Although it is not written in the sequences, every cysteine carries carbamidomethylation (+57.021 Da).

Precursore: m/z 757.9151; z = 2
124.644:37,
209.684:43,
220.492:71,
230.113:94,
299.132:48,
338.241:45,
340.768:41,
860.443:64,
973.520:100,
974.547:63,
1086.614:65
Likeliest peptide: TQAQILSVEIQER (90%)
PTMs: none; Molecular formula: C64H111N19O23; Theoretical neutral mass: 1513.8100 Da; Intensity explained: 48%; Backbone bonds with an ion: 4 of 12; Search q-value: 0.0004; Protein match: Methyltransferase small domain-containing protein (SP_1536, A0A0H2UQS7); Organism: Streptococcus pneumoniae; Neutral mass: 1513.816 Da; Residues whose order the peaks leave open: T1-Q2, A3-Q4, S7-R13
Assigned peaks:
y_7 860.443
y_8 973.520
y_9 1086.614
b_2 230.113

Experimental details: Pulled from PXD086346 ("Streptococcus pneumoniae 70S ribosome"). Sample species: Streptococcus pneumoniae TIGR4. Experimental condition: strain: TIGR4; material: purified 70S ribosome; genotype: wild type; extract: in-gel trypsin digest, three gel slices. Enzyme used for proteolysis: trypsin. Acquisition instrument: Q Exactive HF.